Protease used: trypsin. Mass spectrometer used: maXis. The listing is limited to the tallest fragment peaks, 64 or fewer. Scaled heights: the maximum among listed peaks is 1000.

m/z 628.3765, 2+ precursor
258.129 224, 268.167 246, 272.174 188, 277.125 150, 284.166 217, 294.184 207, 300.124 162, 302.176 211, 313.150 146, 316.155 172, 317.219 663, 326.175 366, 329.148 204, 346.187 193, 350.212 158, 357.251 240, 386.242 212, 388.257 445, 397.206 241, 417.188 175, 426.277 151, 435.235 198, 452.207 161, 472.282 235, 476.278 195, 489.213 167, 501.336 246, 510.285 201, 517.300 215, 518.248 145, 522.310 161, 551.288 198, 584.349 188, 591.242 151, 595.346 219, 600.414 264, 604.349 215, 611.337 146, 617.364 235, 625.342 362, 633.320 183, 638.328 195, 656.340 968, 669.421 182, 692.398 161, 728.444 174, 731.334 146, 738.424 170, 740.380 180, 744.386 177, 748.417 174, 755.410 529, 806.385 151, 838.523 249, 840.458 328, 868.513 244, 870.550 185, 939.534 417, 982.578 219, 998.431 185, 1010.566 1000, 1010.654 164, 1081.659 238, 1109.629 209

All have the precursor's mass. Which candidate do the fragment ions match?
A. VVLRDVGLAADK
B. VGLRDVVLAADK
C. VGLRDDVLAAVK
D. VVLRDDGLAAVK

Selected: C, VGLRDDVLAAVK. b and y ions matched in the spectrum: 2 for A, 3 for B, 10 for C and 7 for D.

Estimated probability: 0.99
Fragment ions: 317.219 y3, 388.257 y4, 426.277 b4, 501.336 y5, 600.414 y6, 638.328 b6-H2O, 656.340 b6, 755.410 b7, 939.534 b9, 982.578 a10, 1010.566 b10, 1109.629 b11